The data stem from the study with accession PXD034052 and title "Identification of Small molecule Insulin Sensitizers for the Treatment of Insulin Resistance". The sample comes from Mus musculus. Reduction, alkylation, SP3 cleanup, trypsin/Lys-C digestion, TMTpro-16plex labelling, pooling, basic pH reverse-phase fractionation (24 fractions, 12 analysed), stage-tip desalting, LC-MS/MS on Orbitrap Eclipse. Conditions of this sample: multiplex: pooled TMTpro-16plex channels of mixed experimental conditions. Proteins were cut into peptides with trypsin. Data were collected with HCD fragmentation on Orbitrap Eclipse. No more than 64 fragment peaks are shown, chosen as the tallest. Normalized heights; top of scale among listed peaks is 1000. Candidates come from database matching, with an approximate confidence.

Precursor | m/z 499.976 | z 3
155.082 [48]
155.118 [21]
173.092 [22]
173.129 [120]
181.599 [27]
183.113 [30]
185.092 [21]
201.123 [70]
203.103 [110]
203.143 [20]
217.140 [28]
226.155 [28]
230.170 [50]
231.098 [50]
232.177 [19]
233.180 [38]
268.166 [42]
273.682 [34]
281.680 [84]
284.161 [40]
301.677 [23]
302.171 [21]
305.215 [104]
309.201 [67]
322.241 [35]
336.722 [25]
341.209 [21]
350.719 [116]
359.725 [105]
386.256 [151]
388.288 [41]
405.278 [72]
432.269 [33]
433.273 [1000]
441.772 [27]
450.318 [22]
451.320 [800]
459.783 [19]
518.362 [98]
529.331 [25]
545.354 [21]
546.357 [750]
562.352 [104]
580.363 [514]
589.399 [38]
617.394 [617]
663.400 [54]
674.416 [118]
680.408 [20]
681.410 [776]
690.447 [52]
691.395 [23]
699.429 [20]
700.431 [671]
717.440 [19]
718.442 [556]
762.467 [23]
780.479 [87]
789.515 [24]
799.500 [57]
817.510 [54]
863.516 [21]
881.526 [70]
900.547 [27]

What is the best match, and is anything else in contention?
(+304.21)-QIATVTEK(+304.21) (99%)

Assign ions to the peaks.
[(155.08, "internal-AT-18"), (173.09, "internal-AT"), (173.13, "internal-TV-28"), (183.11, "internal-TV-18"), (201.12, "internal-TV"), (203.10, "internal-TE-28"), (231.10, "internal-TE"), (281.68, "y2-18^2"), (284.16, "internal-TVT-18"), (302.17, "internal-TVT"), (305.22, "cleaved tag"), (341.21, "y3^2"), (405.28, "a1"), (433.27, "b1"), (451.32, "y1"), (518.36, "a2"), (529.33, "b2-17"), (546.36, "b2"), (562.35, "y2-18"), (580.36, "y2"), (589.40, "a3"), (617.39, "b3"), (663.40, "y3-18"), (681.41, "y3"), (690.45, "a4"), (700.43, "b4-18"), (718.44, "b4"), (762.47, "y4-18"), (780.48, "y4"), (789.52, "a5"), (799.50, "b5-18"), (817.51, "b5"), (863.52, "y5-18"), (881.53, "y5"), (900.55, "b6-18")]